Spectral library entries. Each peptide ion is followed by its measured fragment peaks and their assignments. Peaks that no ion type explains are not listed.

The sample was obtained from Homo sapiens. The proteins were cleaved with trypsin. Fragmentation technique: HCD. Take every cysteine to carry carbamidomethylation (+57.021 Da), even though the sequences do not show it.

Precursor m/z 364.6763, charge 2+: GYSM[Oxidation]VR
136.077 87 immonium Y
158.094 2 y1-NH3
175.120 12 y1
193.099 100 a2
221.094 8 b2
222.633 2 y4-CH4SO++
235.076 1 internal-SM[Oxidation]
254.633 2 y4++
257.162 5 y2-NH3
274.190 11 y2
290.116 2 b3-H2O
327.161 1 y5-H2O++
336.164 1 y5++
355.672 2 parent-H2O++
357.226 4 y3-CH4SO
421.224 8 y3
444.260 86 y4-CH4SO
490.251 2 y4-H2O
491.232 1 y4-NH3
508.259 82 y4
Confidence: 99%

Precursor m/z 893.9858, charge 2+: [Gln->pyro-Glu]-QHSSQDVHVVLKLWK
110.072 17 immonium H
129.103 32 y1-H2O
147.114 13 y1
159.092 12 immonium W
221.104 35 a2
237.135 12 internal-VH
242.187 12 internal-LK
249.099 71 b2
300.172 16 internal-LW
315.182 11 y2-H2O
316.167 14 y2-NH3
333.193 56 y2
336.132 56 b3
405.153 20 b4-H2O
423.164 13 b4
428.267 9 y3-H2O
440.191 10 internal-HSSQ
446.278 37 y3
449.286 11 internal-HVVL
454.341 9 internal-VLKL
533.211 13 b5-H2O
550.762 10 b10++
551.219 18 b5
574.373 20 y4
648.237 16 b6-H2O
666.249 100 b6
687.457 19 y5
718.887 15 b13-H2O++
727.900 12 b13++
728.396 15 b13++ isotope
737.323 18 a7
765.312 42 b7
786.526 27 y6
874.383 12 a8
884.368 8 b8-H2O
902.378 63 b8
1001.446 47 b9
1022.657 22 y8
1100.516 42 b10
1121.720 14 y9
1213.602 25 b11
1236.748 9 y10
1437.766 14 b13-NH3
Confidence: 99%

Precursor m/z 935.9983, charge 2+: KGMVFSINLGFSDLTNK
120.082 34 immonium F
129.104 75 y1-H2O
147.114 24 y1
261.157 43 y2
362.207 84 y3
388.240 25 a4
416.238 36 b4
475.290 26 y4
563.303 24 b5
677.353 30 y6
881.436 100 y8
990.538 34 b9
1108.578 31 y10
1308.701 69 y12
1396.721 74 b13
1455.754 36 y13
Confidence: 99%

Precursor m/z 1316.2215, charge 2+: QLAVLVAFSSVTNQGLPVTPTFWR
242.150 8 b2
284.197 8 internal-LAV
296.160 2 b3-NH3
313.188 10 b3
361.199 4 y2
367.233 5 internal-GLPV
383.265 4 internal-AVLV
394.246 3 b4-H2O
395.229 10 b4-NH3
397.282 5 internal-LAVL
412.258 9 b4
497.346 3 a5
508.319 9 b5-NH3
525.340 10 b5
607.383 8 b6-NH3
624.409 6 b6
678.419 7 b7-NH3
695.447 5 b7
706.367 38 y5
807.416 24 y6
825.491 2 b8-NH3
842.521 5 b8
929.550 3 b9
998.573 3 b10-H2O
1003.537 100 y8
1097.642 3 b11-H2O
1116.627 3 y9
1173.642 16 y10
1301.699 8 y11
1415.751 8 y12
1498.791 4 b15-NH3
1499.775 3 y13-NH3
1516.792 22 y13
1615.864 9 y14
1702.888 12 y15
1789.919 16 y16
1990.992 3 y18-NH3
2008.034 17 y18
2107.146 7 b21-NH3
2220.184 4 y20
Confidence: 99%

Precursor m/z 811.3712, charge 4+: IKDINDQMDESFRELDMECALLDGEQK
101.071 11 immonium Q
102.055 26 immonium E
104.053 25 immonium M
120.081 20 immonium F
129.102 81 y1-H2O
130.086 11 y1-NH3
133.043 42 immonium C(cam)
147.113 16 y1
187.072 9 internal-GE
201.123 19 internal-DI-CO
204.080 11 internal-CA-CO
229.118 11 internal-DI
232.075 10 internal-CA
242.186 11 b2
257.160 20 y2-H2O
258.144 41 y2-NH3
275.171 30 y2
302.098 13 internal-DGE
345.157 8 internal-CAL
357.213 19 b3
386.204 13 y3-H2O
444.211 7 y4-NH3
461.235 60 y4
567.314 7 b5-NH3
576.262 91 y5
689.346 100 y6
699.373 11 b6
802.429 56 y7
861.398 11 b14++
873.468 32 y8
917.942 10 b15++
958.462 7 b8
966.443 7 b16-H2O++
966.932 9 b16-NH3++
975.448 50 b16++
1033.497 14 y9
1040.966 15 b17++
1073.496 7 b9
1105.484 15 b18++
Confidence: 99%